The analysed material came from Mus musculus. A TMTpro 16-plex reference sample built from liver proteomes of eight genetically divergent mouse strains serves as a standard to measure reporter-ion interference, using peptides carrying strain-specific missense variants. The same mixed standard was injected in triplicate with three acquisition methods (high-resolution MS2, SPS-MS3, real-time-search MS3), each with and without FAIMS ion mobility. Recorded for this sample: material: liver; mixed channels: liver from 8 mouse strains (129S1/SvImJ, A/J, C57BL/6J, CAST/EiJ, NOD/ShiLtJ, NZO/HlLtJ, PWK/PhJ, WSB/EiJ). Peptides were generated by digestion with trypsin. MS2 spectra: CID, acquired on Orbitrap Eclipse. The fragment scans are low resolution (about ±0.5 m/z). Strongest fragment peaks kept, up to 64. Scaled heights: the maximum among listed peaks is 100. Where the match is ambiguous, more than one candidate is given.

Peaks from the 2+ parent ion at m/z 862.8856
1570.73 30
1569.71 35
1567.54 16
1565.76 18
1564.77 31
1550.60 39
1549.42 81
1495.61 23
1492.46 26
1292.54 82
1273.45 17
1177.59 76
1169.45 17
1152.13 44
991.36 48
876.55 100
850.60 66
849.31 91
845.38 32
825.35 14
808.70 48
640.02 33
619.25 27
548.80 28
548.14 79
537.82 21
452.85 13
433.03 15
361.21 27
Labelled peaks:
- 361.21: y3
- 876.55: y8
- 991.36: y9
- 1177.59: y11
- 1292.54: y12
- 433.03: b1
- 548.14: b2
- 849.31: b5
- 619.25: y6 or b3
Hits:
- [+304.2071]-QDADDQENGSGER, 99%
Modified residues: a TMTpro tag on the N-terminus
Theoretical neutral mass: 1723.7570 Da
Error: -0.2 ppm
Bond coverage: 5 of 12
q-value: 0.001
Protein match: Guanine nucleotide-binding protein-like 3 (Gnl3, Q8CI11)
Observed mass: 1723.757 Da
Residues the ladder does not order: A3-D4, Q6-S10, G11-R13